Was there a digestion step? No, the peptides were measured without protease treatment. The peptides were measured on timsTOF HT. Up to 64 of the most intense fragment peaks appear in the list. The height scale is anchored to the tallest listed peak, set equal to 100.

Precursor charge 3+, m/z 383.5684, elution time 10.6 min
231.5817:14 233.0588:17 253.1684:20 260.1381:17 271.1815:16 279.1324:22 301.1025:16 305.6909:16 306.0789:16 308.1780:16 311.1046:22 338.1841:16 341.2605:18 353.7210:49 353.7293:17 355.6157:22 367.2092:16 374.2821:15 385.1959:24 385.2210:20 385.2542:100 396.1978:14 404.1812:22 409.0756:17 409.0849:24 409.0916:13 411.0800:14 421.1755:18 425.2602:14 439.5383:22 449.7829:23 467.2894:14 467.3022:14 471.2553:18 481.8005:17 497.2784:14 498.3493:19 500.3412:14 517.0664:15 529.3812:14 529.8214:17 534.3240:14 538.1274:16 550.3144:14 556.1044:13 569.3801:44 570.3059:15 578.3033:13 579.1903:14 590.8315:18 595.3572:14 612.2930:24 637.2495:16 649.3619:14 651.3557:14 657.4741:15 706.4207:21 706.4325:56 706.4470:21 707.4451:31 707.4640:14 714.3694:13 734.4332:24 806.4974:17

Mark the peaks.
385.2542 -> y3+; 569.3801 -> y5+; 706.4325 -> y6+; 353.7210 -> y6++; 467.3022 -> y8++; 651.3557 -> b6+

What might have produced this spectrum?
TNKVHAIPLR, probability 0.99